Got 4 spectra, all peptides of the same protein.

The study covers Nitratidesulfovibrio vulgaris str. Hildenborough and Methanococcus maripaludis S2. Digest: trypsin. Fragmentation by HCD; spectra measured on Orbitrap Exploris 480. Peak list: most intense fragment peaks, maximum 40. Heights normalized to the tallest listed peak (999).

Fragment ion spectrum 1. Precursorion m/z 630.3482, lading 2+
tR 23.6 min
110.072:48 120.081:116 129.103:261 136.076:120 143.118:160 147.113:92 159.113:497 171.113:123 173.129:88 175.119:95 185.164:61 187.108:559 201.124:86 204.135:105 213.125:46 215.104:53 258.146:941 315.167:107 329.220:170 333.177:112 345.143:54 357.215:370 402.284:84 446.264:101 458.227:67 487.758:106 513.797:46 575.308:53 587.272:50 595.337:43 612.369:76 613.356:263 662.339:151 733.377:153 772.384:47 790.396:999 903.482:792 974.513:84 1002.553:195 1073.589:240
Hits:
#1 SVAVIGASEIEGK, confident
Fragment matches:
110.072:48[?] 120.081:116[?] 129.103:261[y1-H2O] 136.076:120[?] 143.118:160[VA-CO internal] 147.113:92[y1] 159.113:497[a2] 171.113:123[VA internal] 173.129:88[?] 175.119:95[?] 185.164:61[?] 187.108:559[b2] 201.124:86[?] 204.135:105[y2] 213.125:46[?] 215.104:53[?] 258.146:941[b3] 315.167:107[y3-H2O] 329.220:170[a4] 333.177:112[y3] 345.143:54[GASE internal] 357.215:370[b4] 402.284:84[?] 446.264:101[y4] 458.227:67[?] 487.758:106[?] 513.797:46[?] 575.308:53[y5] 587.272:50[?] 595.337:43[?] 612.369:76[?] 613.356:263[?] 662.339:151[y6] 733.377:153[y7] 772.384:47[y8-H2O] 790.396:999[y8] 903.482:792[y9] 974.513:84[?] 1002.553:195[y10] 1073.589:240[y11]

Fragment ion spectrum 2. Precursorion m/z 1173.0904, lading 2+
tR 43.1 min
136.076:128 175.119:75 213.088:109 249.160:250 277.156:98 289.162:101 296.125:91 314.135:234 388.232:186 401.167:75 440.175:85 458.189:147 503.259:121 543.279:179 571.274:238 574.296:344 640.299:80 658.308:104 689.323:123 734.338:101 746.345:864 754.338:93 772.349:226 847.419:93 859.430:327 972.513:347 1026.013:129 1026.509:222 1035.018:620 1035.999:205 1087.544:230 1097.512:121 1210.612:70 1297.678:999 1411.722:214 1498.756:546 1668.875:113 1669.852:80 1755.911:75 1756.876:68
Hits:
#1 YLPDTSGISNPLDLIGDADVNR, confident
Fragment matches:
136.076:128[Imm-Y] 175.119:75[y1] 213.088:109[PD internal] 249.160:250[a2] 277.156:98[b2] 289.162:101[y2] 296.125:91[PDT-H2O internal] 314.135:234[PDT internal] 388.232:186[y3] 401.167:75[PDTS internal] 440.175:85[?] 458.189:147[PDTSG internal] 503.259:121[y4] 543.279:179[?] 571.274:238[PDTSGI internal] 574.296:344[y5] 640.299:80[?] 658.308:104[?] 689.323:123[y6] 734.338:101[b7] 746.345:864[y7] 754.338:93[?] 772.349:226[?] 847.419:93[b8] 859.430:327[y8] 972.513:347[y9] 1026.013:129[y20-H2O++] 1026.509:222[y20-NH3++] 1035.018:620[y20++] 1035.999:205[?] 1087.544:230[y10] 1097.512:121[?] 1210.612:70[?] 1297.678:999[y12] 1411.722:214[y13] 1498.756:546[y14] 1668.875:113[y16] 1669.852:80[?] 1755.911:75[?] 1756.876:68[?]

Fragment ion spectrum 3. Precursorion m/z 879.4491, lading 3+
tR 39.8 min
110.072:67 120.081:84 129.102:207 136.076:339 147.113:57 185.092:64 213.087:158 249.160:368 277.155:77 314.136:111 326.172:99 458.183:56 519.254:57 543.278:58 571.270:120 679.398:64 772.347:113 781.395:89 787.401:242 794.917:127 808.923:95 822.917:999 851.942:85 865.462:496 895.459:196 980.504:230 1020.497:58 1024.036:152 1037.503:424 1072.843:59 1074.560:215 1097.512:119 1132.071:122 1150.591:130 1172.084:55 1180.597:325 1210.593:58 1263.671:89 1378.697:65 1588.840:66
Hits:
#1 YLPDTSGISNPLDLIGDADVNRYK, confident
Fragment matches:
110.072:67[?] 120.081:84[?] 129.102:207[y1-H2O] 136.076:339[Imm-Y] 147.113:57[y1] 185.092:64[PD-CO internal] 213.087:158[PD internal] 249.160:368[a2] 277.155:77[b2] 314.136:111[PDT internal] 326.172:99[LPD internal] 458.183:56[?] 519.254:57[y9++] 543.278:58[?] 571.270:120[PDTSGI internal] 679.398:64[y5] 772.347:113[?] 781.395:89[?] 787.401:242[y22+++] 794.917:127[y14++] 808.923:95[?] 822.917:999[?] 851.942:85[y15++] 865.462:496[y7] 895.459:196[y16++] 980.504:230[y18++] 1020.497:58[?] 1024.036:152[y19++] 1037.503:424[y9] 1072.843:59[?] 1074.560:215[y20++] 1097.512:119[?] 1132.071:122[y21++] 1150.591:130[y10] 1172.084:55[y22-NH3++] 1180.597:325[y22++] 1210.593:58[?] 1263.671:89[y11] 1378.697:65[y12] 1588.840:66[y14]

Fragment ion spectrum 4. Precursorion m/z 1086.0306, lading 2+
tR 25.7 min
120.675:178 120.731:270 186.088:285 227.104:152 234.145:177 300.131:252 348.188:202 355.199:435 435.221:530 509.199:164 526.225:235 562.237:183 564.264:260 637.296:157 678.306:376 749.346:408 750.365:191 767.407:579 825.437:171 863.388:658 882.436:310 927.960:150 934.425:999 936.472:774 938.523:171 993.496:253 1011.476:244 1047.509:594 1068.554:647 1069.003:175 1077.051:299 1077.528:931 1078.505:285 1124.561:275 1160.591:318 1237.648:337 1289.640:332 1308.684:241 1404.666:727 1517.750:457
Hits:
#1 ANNPEKIDELLANANESNSK, confident
Fragment matches:
120.675:178[?] 120.731:270[?] 186.088:285[b2] 227.104:152[PE internal] 234.145:177[y2] 300.131:252[b3] 348.188:202[y3] 355.199:435[PEK internal] 435.221:530[y4] 509.199:164[b5-NH3] 526.225:235[b5] 562.237:183[?] 564.264:260[y5] 637.296:157[b6-NH3] 678.306:376[y6] 749.346:408[y7] 750.365:191[?] 767.407:579[b7] 825.437:171[?] 863.388:658[y8] 882.436:310[b8] 927.960:150[y17-NH3++] 934.425:999[y9] 936.472:774[y17++] 938.523:171[?] 993.496:253[y18++] 1011.476:244[b9] 1047.509:594[y10] 1068.554:647[?] 1069.003:175[?] 1077.051:299[?] 1077.528:931[prec-NH3++] 1078.505:285[?] 1124.561:275[b10] 1160.591:318[y11] 1237.648:337[b11] 1289.640:332[y12] 1308.684:241[b12] 1404.666:727[y13] 1517.750:457[y14]

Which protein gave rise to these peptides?
acetate--CoA ligase (ADP-forming) (acd, Q6M0L7, Methanococcus maripaludis).

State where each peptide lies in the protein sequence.
SVAVIGASEIEGK (12-24), YLPDTSGISNPLDLIGDADVNR (337-358), YLPDTSGISNPLDLIGDADVNRYK (337-360), ANNPEKIDELLANANESNSK (476-495).

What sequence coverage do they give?
8% coverage, from 57 of 702 residues.